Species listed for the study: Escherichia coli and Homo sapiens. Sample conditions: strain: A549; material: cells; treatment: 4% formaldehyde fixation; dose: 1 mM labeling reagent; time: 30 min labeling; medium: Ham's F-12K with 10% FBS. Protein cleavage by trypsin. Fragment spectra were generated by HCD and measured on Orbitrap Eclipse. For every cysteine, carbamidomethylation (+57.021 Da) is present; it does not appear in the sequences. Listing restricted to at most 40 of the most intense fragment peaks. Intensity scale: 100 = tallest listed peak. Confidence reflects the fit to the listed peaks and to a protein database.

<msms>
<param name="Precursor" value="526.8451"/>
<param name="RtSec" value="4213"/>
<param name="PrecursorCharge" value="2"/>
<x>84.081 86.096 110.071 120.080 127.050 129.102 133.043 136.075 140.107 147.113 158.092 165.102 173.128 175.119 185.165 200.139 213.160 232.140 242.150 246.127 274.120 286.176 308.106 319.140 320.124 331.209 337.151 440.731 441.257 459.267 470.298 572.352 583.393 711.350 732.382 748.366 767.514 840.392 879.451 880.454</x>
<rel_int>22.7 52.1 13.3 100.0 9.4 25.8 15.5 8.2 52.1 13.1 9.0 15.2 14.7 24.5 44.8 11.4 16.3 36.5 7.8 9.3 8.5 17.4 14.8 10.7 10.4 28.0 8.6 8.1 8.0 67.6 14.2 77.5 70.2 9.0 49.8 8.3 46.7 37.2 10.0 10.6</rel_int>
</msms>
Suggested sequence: TK[Propionyl]K[Propionyl]PVVIR, weak
Peak assignments: 175.119 y1, 583.393 y5, 767.514 y6, 286.176 b2, 470.298 b3, 158.092 y1-NH3, 86.096 Imm-L/I